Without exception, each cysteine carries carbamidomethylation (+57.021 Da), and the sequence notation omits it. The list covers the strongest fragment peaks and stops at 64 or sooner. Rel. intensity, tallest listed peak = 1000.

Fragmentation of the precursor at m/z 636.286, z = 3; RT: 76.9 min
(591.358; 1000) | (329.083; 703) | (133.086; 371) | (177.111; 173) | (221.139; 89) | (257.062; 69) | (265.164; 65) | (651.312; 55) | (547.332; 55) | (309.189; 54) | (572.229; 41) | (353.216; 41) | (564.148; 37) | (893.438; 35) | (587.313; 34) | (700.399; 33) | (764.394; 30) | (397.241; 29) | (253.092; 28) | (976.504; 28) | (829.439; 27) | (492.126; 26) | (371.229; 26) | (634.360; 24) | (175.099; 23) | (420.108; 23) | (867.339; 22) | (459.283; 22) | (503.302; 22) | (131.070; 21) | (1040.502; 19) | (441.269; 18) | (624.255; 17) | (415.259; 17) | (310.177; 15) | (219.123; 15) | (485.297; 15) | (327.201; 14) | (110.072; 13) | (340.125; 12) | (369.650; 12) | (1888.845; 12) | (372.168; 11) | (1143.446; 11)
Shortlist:
- DHSFHNEFEISEM[Oxidation]LR (prob. 0.90)
Elemental formula: C82H119N23O28S
Calculated monoisotopic mass: 1905.8316 Da
Cleavages seen: 8 of 14
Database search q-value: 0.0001
Neutral mass: 1905.836 Da
Residues the ladder does not order: D1-H2, F4-H5, S11-R15
Annotation:
(591.358; 1000) ? | (329.083; 703) ? | (133.086; 371) ? | (177.111; 173) ? | (221.139; 89) ? | (257.062; 69) ? | (265.164; 65) ? | (651.312; 55) y5 | (547.332; 55) ? | (309.189; 54) ? | (572.229; 41) b9 2+ | (353.216; 41) ? | (564.148; 37) ? | (893.438; 35) y7 | (587.313; 34) y5-CH4SO | (700.399; 33) y6-CH4SO | (764.394; 30) y6 | (397.241; 29) ? | (253.092; 28) b2 | (976.504; 28) y8-CH4SO | (829.439; 27) y7-CH4SO | (492.126; 26) ? | (371.229; 26) ? | (634.360; 24) ? | (175.099; 23) ? | (420.108; 23) ? | (867.339; 22) b7 | (459.283; 22) ? | (503.302; 22) ? | (131.070; 21) ? | (1040.502; 19) y8 | (441.269; 18) ? | (624.255; 17) b5 | (415.259; 17) ? | (310.177; 15) ? | (219.123; 15) ? | (485.297; 15) ? | (327.201; 14) ? | (110.072; 13) H immonium | (340.125; 12) b3 | (369.650; 12) b6 2+ | (1888.845; 12) ? | (372.168; 11) ? | (1143.446; 11) b9

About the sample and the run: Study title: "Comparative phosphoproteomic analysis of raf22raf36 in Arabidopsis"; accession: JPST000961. Sample: Arabidopsis thaliana. Proteins were proteolysed with trypsin. Mass spectrometer: TripleTOF 5600.